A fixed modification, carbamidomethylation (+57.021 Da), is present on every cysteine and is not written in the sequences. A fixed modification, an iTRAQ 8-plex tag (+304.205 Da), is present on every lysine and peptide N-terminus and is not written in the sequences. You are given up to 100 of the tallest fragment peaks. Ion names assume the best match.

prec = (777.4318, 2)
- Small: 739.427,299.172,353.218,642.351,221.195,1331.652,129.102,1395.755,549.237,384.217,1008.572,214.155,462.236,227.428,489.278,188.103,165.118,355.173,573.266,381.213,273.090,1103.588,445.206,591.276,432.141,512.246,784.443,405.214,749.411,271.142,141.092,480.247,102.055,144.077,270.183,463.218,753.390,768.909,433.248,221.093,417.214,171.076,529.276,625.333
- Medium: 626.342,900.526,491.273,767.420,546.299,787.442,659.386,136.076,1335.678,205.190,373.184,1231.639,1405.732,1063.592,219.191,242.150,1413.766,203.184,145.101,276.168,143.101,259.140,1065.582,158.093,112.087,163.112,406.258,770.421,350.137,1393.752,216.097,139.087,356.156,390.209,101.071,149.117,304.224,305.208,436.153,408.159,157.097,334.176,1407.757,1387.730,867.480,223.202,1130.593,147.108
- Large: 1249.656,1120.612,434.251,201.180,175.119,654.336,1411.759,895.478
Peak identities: 175.119 = y1+ +R, 276.168 = y2+ +T, 390.209 = y3+ +N, 489.278 = y4+ +V, 546.299 = y5+ +G, 659.386 = y6+ +I, 787.442 = y7+ +Q, 900.526 = y8+ +L, 1063.592 = y9+ +Y, 1120.612 = y10+ +G, 434.251 = b1+ +E, 491.273 = b2+ +G, 654.336 = b3+ +Y, 767.420 = b4+ +L, 895.478 = b5+ +Q, 1008.572 = b6+ +I, 1065.582 = b7+ +G, 158.093 = y1-NH3+, 259.140 = y2-NH3+, 373.184 = y3-NH3+, 529.276 = y5-NH3+, 642.351 = y6-NH3+, 770.421 = y7-NH3+, 1103.588 = y10-NH3+, 749.411 = b4-H2O+, 406.258 = a1+, 626.342 = a3+, 739.427 = a4+, 768.909 = precursor-NH3++, 129.102 = internal GV-CO, 157.097 = internal GV, 188.103 = internal NT-CO, 214.155 = internal LQ-CO, 216.097 = internal NT, 221.093 = internal GY, 242.150 = internal LQ, 270.183 = internal IGV, 271.142 = internal GVN, 299.172 = internal QIG, 334.176 = internal GYL, 405.214 = internal YLQ, 462.236 = internal GYLQ, 101.071 = Q immonium, 102.055 = E immonium, 112.087 = R-NH3 immonium, 136.076 = Y immonium
Putative peptide: EGYLQIGVNTR
Confidence: secure, 99%
Competing matches: n/a
Elemental formula: C61[13C]7H112N19[15N]O21
Calculated mass: 1552.8516 Da
Bond coverage: 10 of 10
Neutral mass: 1552.849 Da
Order taken from the database: none

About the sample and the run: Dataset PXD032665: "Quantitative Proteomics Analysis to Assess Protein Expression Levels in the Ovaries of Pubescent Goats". Species of origin: Capra hircus. Ovarian proteins extracted, trypsin digested, iTRAQ labelled and pooled; Easy-nLC 1200 C18 nano-LC (60 min gradient) coupled to Orbitrap Exploris 480, nano-ESI positive, data-dependent acquisition with HCD. Sample conditions: strain: Anhui white goat; material: ovary; itraq mix: prepubertal and pubertal ovaries. Peptides were generated by digestion with trypsin.